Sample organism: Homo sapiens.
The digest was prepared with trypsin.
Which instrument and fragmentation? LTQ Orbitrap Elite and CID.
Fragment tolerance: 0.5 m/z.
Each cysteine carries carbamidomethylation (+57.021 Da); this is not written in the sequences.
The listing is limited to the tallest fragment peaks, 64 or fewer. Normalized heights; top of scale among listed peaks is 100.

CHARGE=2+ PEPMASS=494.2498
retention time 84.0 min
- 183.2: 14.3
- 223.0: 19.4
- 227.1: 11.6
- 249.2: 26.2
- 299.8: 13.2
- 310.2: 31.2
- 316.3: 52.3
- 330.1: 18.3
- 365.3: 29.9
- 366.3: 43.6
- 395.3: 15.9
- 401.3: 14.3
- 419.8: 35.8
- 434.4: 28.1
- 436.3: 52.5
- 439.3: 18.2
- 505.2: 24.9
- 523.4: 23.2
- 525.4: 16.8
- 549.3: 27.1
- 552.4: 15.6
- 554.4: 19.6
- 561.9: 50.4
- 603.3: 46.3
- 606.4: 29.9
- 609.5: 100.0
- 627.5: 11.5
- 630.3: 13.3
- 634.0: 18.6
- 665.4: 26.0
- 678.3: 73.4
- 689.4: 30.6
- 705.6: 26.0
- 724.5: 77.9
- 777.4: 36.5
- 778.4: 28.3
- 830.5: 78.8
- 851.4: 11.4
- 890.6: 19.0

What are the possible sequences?
PLVEDMQR
P(correct): 99%

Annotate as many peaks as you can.
y3 = 434.4 | y4 = 549.3 | y5 = 678.3 | y6 = 777.4 | y7 = 890.6 | b3 = 310.2 | b4 = 439.3 | b5 = 554.4 | a2 = 183.2

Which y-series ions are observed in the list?
y3, y4, y5, y6 and y7.

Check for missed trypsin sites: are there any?
Missed cleavages: none.

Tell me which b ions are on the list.
b3, b4 and b5.

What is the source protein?
Apolipoprotein E (APOE, P02649), residues 285 to 292.